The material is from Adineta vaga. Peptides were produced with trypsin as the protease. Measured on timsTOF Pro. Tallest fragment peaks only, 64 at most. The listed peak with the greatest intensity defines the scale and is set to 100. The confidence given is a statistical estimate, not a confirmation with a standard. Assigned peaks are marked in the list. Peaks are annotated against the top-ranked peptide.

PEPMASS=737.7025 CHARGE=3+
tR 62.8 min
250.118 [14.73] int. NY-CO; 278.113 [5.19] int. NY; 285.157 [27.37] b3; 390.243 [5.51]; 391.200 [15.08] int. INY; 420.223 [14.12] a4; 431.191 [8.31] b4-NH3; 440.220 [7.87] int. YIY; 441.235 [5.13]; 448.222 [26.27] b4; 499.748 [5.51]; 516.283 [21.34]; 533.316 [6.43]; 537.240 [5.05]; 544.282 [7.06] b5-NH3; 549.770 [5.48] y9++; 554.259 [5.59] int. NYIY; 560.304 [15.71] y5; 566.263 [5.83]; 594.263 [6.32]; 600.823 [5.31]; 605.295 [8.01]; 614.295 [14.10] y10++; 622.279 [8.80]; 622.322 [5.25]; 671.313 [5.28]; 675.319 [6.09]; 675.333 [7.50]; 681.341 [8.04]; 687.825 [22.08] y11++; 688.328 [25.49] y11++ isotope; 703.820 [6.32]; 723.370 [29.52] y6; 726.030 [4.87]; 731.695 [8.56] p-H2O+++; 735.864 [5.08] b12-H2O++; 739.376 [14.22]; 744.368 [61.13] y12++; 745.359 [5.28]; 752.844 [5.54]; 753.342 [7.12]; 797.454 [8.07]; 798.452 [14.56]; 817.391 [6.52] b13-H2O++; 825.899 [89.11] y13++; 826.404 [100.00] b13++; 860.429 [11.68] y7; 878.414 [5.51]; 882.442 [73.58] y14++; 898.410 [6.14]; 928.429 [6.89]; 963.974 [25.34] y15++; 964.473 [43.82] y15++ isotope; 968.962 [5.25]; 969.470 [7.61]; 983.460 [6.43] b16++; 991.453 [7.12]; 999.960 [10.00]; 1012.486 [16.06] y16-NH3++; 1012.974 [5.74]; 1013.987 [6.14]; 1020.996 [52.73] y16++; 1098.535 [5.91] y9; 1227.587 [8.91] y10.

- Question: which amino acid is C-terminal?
  Residue: lysine (K).

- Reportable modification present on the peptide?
  No, none to report.

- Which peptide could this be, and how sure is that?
  GINYIYLFETHHYGQEVK
Confidence in the match: confident, 99%
Next best: none

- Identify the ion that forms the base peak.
  The signal at m/z 826.404 corresponds to b13++, namely the first 13 residues (GINYIYLFETHHY), charge 2+.

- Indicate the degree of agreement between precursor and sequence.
  Taking 737.7005 as the calculated m/z, the error equals +2.7 ppm.